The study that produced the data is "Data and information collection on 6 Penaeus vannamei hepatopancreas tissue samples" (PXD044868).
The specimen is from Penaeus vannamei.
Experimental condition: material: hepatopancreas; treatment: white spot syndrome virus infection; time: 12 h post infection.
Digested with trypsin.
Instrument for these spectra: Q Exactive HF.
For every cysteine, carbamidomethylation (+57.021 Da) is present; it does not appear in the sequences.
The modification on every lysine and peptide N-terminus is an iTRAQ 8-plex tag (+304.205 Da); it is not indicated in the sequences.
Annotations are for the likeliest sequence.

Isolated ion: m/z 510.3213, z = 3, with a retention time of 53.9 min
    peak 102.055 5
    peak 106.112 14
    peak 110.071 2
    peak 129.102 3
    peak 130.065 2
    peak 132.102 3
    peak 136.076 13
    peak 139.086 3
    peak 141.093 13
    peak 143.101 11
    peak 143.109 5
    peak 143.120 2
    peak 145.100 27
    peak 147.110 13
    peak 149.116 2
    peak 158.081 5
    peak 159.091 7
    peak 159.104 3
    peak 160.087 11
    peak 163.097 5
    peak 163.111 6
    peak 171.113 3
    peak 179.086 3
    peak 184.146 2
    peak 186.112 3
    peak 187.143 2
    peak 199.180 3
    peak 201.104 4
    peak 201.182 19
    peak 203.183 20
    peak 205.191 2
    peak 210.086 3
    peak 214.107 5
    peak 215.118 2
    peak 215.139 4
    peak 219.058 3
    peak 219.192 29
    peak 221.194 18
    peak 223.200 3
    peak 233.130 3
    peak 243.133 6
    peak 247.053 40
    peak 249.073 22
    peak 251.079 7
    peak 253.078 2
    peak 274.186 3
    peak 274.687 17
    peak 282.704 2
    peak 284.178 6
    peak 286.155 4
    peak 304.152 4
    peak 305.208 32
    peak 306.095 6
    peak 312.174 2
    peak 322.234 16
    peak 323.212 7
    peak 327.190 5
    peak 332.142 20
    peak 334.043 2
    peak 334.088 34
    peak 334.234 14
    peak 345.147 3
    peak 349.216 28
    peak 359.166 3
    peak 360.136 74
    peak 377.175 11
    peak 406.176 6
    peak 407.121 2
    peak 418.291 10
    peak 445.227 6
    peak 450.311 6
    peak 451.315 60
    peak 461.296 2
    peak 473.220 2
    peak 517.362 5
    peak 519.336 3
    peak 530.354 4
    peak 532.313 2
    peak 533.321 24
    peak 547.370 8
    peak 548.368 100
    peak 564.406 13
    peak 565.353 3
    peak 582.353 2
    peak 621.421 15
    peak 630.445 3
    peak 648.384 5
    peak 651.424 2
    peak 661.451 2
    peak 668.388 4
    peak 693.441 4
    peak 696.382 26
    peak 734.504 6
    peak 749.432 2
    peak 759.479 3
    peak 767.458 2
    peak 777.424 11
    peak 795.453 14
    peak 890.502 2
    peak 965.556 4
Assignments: immonium Y 136.076, y(2)++ 282.704, b(1)+ 418.291, y(1)+ 451.315, b(2)+ 533.321, y(2)-NH3+ 547.370, y(3)+ 621.421, a(3)+ 668.388, b(3)+ 696.382, y(4)+ 734.504, a(4)+ 767.458, b(4)+ 795.453, b(6)+ 965.556
Putative IDs:
- LDYVLGLK (confidence 0.99)
Modifications: only the fixed ones | Chemical formula: C58[13C]14H121N15[15N]2O18 | Share of listed intensity explained: 19% | Cleavages seen: 7 of 7 | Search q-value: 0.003 | From protein: Small ribosomal subunit protein uS4 (C7M84_017395, A0A3R7P9M4) | Observed mass: 1527.942 Da | Residues the ladder does not order: none